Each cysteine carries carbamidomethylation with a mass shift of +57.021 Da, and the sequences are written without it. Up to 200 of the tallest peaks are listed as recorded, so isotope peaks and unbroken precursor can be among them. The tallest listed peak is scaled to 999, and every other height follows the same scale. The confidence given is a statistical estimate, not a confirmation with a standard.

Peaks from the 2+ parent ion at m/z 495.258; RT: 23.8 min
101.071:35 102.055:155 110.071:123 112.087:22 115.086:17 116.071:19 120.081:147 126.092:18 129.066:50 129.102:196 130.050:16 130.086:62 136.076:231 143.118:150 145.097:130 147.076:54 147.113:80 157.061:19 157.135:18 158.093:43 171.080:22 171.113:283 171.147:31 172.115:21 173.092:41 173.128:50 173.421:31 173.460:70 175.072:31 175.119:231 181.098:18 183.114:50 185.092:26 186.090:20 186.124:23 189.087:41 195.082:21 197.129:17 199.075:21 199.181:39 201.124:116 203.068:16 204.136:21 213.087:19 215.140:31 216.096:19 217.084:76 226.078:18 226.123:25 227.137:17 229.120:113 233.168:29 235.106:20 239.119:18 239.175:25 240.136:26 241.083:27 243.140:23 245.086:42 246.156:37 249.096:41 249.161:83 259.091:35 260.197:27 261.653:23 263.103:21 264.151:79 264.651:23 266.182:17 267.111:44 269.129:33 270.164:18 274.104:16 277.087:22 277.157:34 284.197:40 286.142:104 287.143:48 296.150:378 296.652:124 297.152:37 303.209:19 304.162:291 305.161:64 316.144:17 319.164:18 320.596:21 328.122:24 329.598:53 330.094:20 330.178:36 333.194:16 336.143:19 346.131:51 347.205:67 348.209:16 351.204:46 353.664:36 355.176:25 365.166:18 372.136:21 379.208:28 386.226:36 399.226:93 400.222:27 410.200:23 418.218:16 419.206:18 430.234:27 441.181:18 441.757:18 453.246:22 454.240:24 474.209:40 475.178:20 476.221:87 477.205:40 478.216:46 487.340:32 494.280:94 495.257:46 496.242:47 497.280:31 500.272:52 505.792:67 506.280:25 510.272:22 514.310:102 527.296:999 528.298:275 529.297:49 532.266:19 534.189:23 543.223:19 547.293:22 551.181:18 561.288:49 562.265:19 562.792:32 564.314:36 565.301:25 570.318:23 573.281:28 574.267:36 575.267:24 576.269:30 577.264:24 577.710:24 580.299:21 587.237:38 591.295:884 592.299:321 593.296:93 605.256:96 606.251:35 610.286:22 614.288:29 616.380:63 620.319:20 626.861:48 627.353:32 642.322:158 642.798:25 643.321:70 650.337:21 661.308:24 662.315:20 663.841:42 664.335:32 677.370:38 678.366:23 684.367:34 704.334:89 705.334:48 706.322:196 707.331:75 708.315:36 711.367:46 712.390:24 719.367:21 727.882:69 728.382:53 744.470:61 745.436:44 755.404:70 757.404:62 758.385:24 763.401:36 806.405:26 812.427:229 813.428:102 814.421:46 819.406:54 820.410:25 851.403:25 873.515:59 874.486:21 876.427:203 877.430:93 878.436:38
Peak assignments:
- y1+, 175.119
- y2+, 246.156
- y3+, 347.205
- y5+, 591.295
- y5++, 296.150
- y6+, 706.322
- y6++, 353.664
- y7+, 819.406
- y7++, 410.200
- y8+, 876.427
- b2+, 171.113
- b3+, 284.197
- b4+, 399.226
- y1-NH3+, 158.093
- y3-NH3+, 330.178
- y5-CH4SO+, 527.296
- y5-H2O+, 573.281
- y5-NH3+, 574.267
- y5-CH4SO++, 264.151
- y6-CH4SO+, 642.322
- y7-CH4SO+, 755.404
- y8-CH4SO+, 812.427
- a2+, 143.118
- precursor++, 495.257
- int. GLD, 286.142
- immonium R-NH3, 112.087
- b2+ M+1, 172.115
- y5-CH4SO++ M+1, 264.651
- int. GLD M+1, 287.143
- y5++ M+1, 296.652
- y5++ M+2, 297.152
- y3+ M+1, 348.209
- y5-CH4SO+ M+1, 528.298
- y5-CH4SO+ M+2, 529.297
- y5-NH3+ M+1, 575.267
- y5+ M+1, 592.299
- y6-CH4SO+ M+1, 643.321
- y6+ M+1, 707.331
- y8-CH4SO+ M+1, 813.428
- y7+ M+1, 820.410
- y8+ M+1, 877.430
- y8+ M+2, 878.436
Putative peptide: LGLDPM[+15.9949]TAR [99%]
Formula: C41H72N12O14S
Matched intensity: 47%
Bond coverage: 7 of 8
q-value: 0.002
Protein match: Riboflavin biosynthesis protein RibBA (ribA, D5RAX5)
Residues: 67-75
Measured neutral mass: 988.501 Da
Stretches of unproven order: P5-M6

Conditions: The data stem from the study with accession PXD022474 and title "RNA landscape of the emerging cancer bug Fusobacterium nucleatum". Taxonomy: Fusobacterium nucleatum subsp. nucleatum ATCC 23726. The study maps the RNA landscape of Fusobacterium nucleatum and tests the regulatory sRNA FoxI by proteomics. Total protein or outer membrane fractions were analysed from bacteria carrying an empty vector, a FoxI overexpression plasmid, or a plasmid expressing the mutant FoxI-3C, with a gel region of interest analysed. Sample conditions: strain: ATCC 23726. Proteolysis was carried out with trypsin. Note that the data were acquired on Orbitrap Fusion with HCD fragmentation.